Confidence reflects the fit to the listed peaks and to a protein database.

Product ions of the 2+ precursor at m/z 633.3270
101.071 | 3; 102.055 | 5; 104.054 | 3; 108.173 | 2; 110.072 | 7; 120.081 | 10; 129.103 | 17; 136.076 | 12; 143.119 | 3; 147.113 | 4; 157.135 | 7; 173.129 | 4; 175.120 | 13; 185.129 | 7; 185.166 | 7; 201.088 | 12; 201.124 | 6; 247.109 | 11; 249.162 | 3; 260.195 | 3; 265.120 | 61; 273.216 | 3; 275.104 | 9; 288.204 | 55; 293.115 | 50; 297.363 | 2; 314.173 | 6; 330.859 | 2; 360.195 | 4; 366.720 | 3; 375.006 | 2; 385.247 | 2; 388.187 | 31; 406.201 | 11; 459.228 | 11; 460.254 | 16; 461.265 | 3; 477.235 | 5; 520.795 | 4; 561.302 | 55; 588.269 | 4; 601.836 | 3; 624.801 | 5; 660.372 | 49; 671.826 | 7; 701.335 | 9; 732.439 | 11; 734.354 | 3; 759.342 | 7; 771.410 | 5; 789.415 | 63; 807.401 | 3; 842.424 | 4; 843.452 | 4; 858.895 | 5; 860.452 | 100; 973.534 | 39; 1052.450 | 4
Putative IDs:
1) EYLAEVTGDIR: almost certain, 99%
Modified residues: none
Elemental formula: C55H88N14O20
Theoretical neutral mass: 1264.6299 Da
Precursor mass error: +7.5 ppm
Residues the ladder does not order: E1-Y2, G8-D9
Fragment ions: a1 at 102.055; Imm-Y at 136.076; internal LA-CO at 157.135; internal VT-CO at 173.129; y1 at 175.120; internal LA at 185.129; internal AE at 201.088; internal VT at 201.124; a2 at 265.120; b2-H2O at 275.104; y2 at 288.204; b2 at 293.115; internal LAE at 314.173; b3-H2O at 388.187; b3 at 406.201; b4-H2O at 459.228; y4 at 460.254; b4 at 477.235; y5 at 561.302; b5-H2O at 588.269; y6 at 660.372; y7-H2O at 771.410; y7 at 789.415; y8 at 860.452; y9 at 973.534

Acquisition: The material is from Desulfofundulus sp. TPOSR. The sample: strain: TPOSR (DSM 110707); genome: GCF_011393055.1; material: cells; treatment: lactate (20 mM) as electron donor; time: mid-exponential phase. Digested with trypsin. Instrument: Orbitrap Exploris 480; fragmentation: HCD.